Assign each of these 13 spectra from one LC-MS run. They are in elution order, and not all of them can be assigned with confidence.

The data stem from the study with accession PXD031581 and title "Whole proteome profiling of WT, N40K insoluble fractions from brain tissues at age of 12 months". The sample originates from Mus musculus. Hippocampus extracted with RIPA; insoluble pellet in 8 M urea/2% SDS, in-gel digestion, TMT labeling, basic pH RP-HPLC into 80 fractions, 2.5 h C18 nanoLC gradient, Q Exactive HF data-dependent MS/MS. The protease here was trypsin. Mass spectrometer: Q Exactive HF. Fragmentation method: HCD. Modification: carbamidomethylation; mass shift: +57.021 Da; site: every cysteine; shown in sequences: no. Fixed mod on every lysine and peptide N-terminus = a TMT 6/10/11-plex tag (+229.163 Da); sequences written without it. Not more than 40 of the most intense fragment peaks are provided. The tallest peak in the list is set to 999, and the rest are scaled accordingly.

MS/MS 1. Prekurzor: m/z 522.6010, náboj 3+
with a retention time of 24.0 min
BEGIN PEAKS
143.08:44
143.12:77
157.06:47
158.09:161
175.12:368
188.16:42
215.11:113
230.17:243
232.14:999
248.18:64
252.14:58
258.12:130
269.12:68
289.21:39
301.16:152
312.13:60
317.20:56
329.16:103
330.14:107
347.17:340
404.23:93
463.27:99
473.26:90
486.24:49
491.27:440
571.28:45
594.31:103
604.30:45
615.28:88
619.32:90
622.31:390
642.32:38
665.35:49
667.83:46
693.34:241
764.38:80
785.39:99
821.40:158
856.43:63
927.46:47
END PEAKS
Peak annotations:
  232.14 y(2)
  491.27 b(3)
  622.31 b(4)
  175.12 y(1)
  347.17 y(3)
  230.17 whole tag
  693.34 b(5)
  158.09 y(1)-NH3
  821.40 b(7)
  215.11 y(2)-NH3
  330.14 y(3)-NH3
  329.16 y(3)-H2O
  594.31 a(4)
  785.39 y(7)-NH3
  463.27 a(3)
  404.23 b(2)
  473.26 b(3)-H2O
  615.28 y(5)-NH3
  764.38 b(6)
  856.43 y(8)-NH3
  252.14 y(4)^2+
  317.20 b(1)
  665.35 a(5)
  486.24 y(4)-NH3
  927.46 y(9)-NH3
  667.83 b(11)^2+
  604.30 b(4)-H2O
  143.08 int AA
  289.21 a(1)
Top candidate: SSSMAAGLERN(+0.98)GR
P(correct): 0.99

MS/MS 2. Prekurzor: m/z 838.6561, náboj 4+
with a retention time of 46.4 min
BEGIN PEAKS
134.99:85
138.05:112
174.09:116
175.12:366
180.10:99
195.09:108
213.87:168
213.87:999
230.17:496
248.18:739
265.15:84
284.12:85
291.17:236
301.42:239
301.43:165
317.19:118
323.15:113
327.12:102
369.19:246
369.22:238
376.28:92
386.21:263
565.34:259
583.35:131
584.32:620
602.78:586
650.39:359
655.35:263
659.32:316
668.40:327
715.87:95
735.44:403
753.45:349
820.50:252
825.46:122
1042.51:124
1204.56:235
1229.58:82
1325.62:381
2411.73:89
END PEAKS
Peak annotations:
  584.32 y(5)
  602.78 b(9)^2+
  230.17 whole tag
  1325.62 y(13)
  175.12 y(1)
  659.32 b(10)^2+
  386.21 y(3)
  655.35 y(6)
  369.19 y(3)-NH3
  1204.56 b(9)
  583.35 b(4)-H2O
  1042.51 y(10)
  825.46 y(8)
  323.15 int QHG
  715.87 b(11)^2+
  284.12 int PGE
Top candidate: RAGSQECADILIQHGCPGEGCGLAPTPNR as its M+1 isotope
P(correct): 0.85

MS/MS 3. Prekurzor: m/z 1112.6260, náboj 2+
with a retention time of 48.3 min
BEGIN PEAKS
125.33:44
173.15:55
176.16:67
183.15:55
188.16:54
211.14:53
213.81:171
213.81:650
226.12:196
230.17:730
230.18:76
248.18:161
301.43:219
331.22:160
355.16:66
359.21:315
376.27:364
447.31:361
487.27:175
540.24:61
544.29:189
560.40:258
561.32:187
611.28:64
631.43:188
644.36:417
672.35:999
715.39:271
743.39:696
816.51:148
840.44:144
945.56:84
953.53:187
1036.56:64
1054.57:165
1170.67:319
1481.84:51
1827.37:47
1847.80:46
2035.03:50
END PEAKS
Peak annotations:
  672.35 b(4)
  230.17 whole tag
  743.39 b(5)
  644.36 a(4)
  376.27 y(1)
  447.31 y(2)
  1170.67 y(9)
  359.21 b(1)
  715.39 a(5)
  560.40 y(3)
  226.12 int PQ
  544.29 b(3)
  631.43 y(4)
  953.53 b(7)
  487.27 b(2)
  1054.57 b(8)
  331.22 a(1)
  816.51 y(6)
  840.44 b(6)
  945.56 y(7)
  355.16 int PQQ(+0.98)
  611.28 int PQQ(+0.98)GQA
  1036.56 b(8)-H2O
  540.24 int PQQ(+0.98)GQ
  183.15 int PI-CO
  211.14 int PI
  1481.84 y(12)
Top candidate: EQGQAPITPQQ(+0.98)GQALAK
P(correct): 0.95

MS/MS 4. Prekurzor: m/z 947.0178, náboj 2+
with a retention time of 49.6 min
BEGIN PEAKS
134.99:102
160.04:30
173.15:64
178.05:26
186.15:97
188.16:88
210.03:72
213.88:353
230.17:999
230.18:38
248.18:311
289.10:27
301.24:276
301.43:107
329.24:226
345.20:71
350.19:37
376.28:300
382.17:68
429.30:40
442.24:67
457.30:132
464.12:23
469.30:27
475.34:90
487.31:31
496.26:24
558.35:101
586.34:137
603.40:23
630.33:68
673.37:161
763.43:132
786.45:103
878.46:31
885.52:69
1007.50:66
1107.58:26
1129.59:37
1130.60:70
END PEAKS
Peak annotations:
  230.17 whole tag
  376.28 y(1)
  301.24 a(1)
  329.24 b(1)
  673.37 b(4)
  586.34 b(3)
  457.30 b(2)
  763.43 y(4)
  786.45 b(5)
  558.35 a(3)
  475.34 y(2)
  1130.60 b(8) iso1
  885.52 b(6)
  1007.50 y(6)
  429.30 a(2)
  1129.59 b(8)
  878.46 y(5)
  289.10 int CQ
  603.40 y(3)
Top candidate: VQESLVEDCQVK as its M+1 isotope
P(correct): 0.99

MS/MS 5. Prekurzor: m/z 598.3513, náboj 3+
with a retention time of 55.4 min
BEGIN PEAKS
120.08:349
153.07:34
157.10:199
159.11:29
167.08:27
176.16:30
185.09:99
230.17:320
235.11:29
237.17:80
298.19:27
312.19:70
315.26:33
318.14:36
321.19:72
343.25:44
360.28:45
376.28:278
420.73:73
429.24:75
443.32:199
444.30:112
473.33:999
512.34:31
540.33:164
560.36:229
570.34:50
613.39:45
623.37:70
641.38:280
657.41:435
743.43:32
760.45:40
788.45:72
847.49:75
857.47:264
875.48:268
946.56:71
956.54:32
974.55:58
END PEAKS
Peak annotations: none made
Top candidate: unidentified

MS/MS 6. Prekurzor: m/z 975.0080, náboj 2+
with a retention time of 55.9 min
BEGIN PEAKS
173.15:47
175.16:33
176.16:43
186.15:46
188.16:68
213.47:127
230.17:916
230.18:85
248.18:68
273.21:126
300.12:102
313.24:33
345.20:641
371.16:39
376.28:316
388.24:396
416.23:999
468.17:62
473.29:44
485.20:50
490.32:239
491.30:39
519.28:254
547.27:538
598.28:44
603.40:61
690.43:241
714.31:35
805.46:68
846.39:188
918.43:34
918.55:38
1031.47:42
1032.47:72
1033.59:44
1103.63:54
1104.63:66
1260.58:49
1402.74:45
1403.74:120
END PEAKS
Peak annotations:
  416.23 b(2)
  230.17 whole tag
  345.20 b(1)
  547.27 b(3)
  388.24 a(2)
  376.28 y(1)
  519.28 a(3)
  690.43 y(4)
  490.32 y(2)
  846.39 b(6)
  300.12 int PSD
  805.46 y(5)
  1104.63 y(8) iso1
  603.40 y(3)
  1103.63 y(8)
  485.20 int PSDAN
  1402.74 y(11)
  598.28 int PSDANL
  473.29 y(2)-NH3
  1031.47 b(8)
  371.16 int PSDA
  918.55 y(6)
Top candidate: DAMPSDANLN(+0.98)SINK
P(correct): 0.99

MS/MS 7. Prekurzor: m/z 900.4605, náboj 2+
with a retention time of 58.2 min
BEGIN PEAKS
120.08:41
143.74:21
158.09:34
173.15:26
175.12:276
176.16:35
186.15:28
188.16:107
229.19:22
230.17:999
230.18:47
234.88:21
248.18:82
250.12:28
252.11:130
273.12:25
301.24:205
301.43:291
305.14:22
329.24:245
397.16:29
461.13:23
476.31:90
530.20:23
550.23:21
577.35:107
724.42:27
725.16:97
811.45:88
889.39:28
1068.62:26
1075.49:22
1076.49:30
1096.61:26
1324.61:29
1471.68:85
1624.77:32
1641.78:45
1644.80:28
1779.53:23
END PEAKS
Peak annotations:
  230.17 whole tag
  175.12 y(1)
  329.24 b(1)
  301.24 a(1)
  577.35 b(3)
  476.31 b(2)
  811.45 b(5)
  120.08 immonium F
  158.09 y(1)-NH3
  1076.49 y(9) iso1
  889.39 y(7)
  724.42 b(4)
  273.12 y(2)-NH3
  530.20 int HNYD
  1075.49 y(9)
  550.23 y(4)-NH3
Top candidate: VFTFSVGQHNYDR as its M+1 isotope
P(correct): 0.99

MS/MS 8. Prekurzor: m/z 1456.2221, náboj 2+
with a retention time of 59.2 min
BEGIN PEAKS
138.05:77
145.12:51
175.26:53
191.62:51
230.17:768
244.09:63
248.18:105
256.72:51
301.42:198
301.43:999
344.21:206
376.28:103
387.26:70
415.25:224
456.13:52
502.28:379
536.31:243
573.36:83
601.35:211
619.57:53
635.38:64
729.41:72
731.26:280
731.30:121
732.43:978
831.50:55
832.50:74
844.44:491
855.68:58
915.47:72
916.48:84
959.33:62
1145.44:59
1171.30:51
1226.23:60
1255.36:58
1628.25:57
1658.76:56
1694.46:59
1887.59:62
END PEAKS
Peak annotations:
  732.43 y(4)
  230.17 whole tag
  844.44 b(6)
  502.28 b(3)
  536.31 y(2)
  415.25 b(2)
  601.35 b(4)
  344.21 b(1)
  376.28 y(1)
  916.48 b(7) iso1
  573.36 a(4)
  832.50 y(5) iso1
  729.41 b(5)
  915.47 b(7)
  387.26 a(2)
  635.38 y(3)
  244.09 int QD
  831.50 y(5)
Top candidate: NASVQDAATNSTAFNENDVPVCK as its M+1 isotope
P(correct): 0.95

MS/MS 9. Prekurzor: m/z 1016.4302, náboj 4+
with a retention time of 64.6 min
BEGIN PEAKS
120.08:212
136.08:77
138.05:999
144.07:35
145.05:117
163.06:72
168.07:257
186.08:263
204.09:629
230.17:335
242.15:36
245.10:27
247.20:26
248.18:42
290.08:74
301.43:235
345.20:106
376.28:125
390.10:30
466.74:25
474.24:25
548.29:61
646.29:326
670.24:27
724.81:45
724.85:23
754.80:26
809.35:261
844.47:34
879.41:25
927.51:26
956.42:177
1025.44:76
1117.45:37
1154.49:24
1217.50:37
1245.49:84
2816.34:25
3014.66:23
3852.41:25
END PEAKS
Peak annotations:
  230.17 whole tag
  646.29 y(9)^2+
  120.08 immonium F
  956.42 b(6)
  345.20 b(1)
  136.08 immonium Y
Top candidate: DFEDYGCACRFEM(+15.99)EGMPVDESDICCFQHRR as its M+1 isotope
P(correct): 0.25
Alternatives: DFEDYGCACRFEMEGM(+15.99)PVDESDICCFQHRR as its M+1 isotope 0.25; DFEDYGCACRFEMEGMP(+15.99)VDESDICCFQHRR as its M+1 isotope 0.10

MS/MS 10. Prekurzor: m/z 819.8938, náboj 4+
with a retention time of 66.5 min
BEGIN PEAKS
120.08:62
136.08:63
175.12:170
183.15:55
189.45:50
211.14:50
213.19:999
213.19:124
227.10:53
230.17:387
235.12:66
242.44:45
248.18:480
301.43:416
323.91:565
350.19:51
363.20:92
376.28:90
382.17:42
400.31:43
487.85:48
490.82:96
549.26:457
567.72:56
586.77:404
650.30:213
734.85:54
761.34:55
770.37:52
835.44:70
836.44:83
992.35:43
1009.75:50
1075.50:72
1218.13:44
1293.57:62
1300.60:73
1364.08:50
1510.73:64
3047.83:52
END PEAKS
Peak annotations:
  549.26 y(5)
  230.17 whole tag
  650.30 b(8)^2+
  175.12 y(1)
  363.20 y(3)
  1075.50 y(11)
  1293.57 y(13)
  761.34 y(7)
Top candidate: ERPPCWEDPAAHPPLSMGSGLPDGETSR as its M+1 isotope
P(correct): 0.90

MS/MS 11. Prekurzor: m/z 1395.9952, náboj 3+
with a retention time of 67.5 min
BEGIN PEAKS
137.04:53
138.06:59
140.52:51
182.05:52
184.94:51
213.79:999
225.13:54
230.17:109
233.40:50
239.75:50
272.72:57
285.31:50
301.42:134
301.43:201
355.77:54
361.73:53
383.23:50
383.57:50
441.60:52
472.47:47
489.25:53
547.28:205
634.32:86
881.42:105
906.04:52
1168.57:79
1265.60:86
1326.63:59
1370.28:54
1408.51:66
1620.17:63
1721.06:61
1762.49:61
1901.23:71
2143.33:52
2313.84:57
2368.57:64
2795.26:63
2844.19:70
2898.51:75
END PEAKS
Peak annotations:
  547.28 y(5)
  230.17 whole tag
  881.42 b(6)
  634.32 y(6)
  1265.60 y(13)
  1168.57 b(9)
  489.25 b(3)
Top candidate: SGDTYQSLSSSSTATGTTVIECTQVQGSSESLASPSTSR as its M+2 isotope
P(correct): 0.55

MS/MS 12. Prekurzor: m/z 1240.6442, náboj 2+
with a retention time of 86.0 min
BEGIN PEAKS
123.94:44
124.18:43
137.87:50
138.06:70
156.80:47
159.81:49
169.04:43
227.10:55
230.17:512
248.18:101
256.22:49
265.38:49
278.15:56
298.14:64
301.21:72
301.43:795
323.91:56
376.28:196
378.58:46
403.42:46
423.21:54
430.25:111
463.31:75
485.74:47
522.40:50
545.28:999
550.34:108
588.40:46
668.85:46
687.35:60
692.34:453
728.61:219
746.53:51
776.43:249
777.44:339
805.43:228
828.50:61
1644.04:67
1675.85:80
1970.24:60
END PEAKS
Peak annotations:
  545.28 b(3)
  230.17 whole tag
  692.34 b(4)
  777.44 a(5)
  776.43 y(5)
  805.43 b(5)
  376.28 y(1)
  430.25 b(2)
  550.34 y(3)
  463.31 y(2)
  301.21 b(1)
  298.14 int PEA
  227.10 int PE
Top candidate: AEDFLPEAASLSENPESSK as its M+1 isotope
P(correct): 0.98

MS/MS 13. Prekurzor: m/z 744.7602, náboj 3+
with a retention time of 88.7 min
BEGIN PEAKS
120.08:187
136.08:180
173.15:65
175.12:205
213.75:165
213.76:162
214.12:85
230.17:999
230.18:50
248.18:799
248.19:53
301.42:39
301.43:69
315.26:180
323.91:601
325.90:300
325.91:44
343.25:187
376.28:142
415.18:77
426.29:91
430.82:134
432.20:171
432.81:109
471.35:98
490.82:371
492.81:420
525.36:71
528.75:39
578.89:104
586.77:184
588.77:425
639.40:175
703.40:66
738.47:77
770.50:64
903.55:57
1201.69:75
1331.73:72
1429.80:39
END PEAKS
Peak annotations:
  230.17 whole tag
  175.12 y(1)
  343.25 b(1)
  315.26 a(1)
  639.40 b(4)-CH4SO
  432.20 y(3)
  426.29 b(2)-CH4SO
  415.18 y(3)-NH3
  738.47 b(5)-CH4SO
  1201.69 y(8)
  525.36 b(3)-CH4SO
  703.40 b(4)
  1429.80 y(10)
Top candidate: LM(+15.99)VNVVEGIELKPCR as its M+1 isotope
P(correct): 0.75